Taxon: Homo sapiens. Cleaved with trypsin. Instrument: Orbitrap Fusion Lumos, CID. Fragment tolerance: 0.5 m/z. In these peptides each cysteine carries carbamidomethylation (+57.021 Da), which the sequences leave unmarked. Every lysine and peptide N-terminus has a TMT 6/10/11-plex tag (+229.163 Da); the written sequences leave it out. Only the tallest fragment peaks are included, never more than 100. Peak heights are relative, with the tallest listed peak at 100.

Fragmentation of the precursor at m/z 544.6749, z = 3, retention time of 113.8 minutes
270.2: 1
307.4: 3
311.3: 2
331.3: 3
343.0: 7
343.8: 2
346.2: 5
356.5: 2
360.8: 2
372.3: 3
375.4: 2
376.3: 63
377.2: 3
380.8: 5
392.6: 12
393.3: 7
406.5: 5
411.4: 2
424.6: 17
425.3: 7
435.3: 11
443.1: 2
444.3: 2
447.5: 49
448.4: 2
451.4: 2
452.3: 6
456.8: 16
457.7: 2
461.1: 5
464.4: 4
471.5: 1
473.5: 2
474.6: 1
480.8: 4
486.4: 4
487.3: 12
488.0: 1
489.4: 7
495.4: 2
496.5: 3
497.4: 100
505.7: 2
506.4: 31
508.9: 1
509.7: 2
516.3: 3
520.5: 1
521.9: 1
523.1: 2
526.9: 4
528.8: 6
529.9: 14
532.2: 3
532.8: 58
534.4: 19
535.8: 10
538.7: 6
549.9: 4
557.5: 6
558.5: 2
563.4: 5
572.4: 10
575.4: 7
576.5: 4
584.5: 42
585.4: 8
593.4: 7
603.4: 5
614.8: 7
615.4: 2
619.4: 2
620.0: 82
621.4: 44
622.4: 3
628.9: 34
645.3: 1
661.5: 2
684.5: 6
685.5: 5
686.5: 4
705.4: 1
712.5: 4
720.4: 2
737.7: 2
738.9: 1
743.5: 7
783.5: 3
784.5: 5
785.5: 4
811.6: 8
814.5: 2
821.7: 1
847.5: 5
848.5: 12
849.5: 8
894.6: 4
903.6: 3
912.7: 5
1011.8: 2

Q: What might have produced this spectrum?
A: LQLQVTVSSAK
Confidence: 0.99

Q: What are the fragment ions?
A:
376.3  y_1
377.2  y_1 iso1
447.5  y_2
448.4  y_2 iso1
456.8  b_6 2+
497.4  b_7-H2O 2+
506.4  b_7 2+
534.4  y_3
549.9  b_8 2+
572.4  y_9-H2O 2+
584.5  b_3
585.4  b_3 iso1
593.4  b_9 2+
603.4  y_4-H2O
620.0  b_10-H2O 2+
621.4  y_4
622.4  y_4 iso1
628.9  b_10 2+
712.5  b_4
720.4  y_5
811.6  b_5
894.6  b_6-H2O
912.7  b_6

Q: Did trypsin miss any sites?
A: None were missed.

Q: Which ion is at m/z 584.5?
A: Ion b_3 is the peak at m/z 584.5: the first 3 residues (LQL), charge 1+.

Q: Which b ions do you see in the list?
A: b3, b4, b5, b6, b7, b8, b9 and b10.

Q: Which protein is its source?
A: NEDD4-like E3 ubiquitin-protein ligase WWP1 (WWP1, Q9H0M0), residues 18 to 28.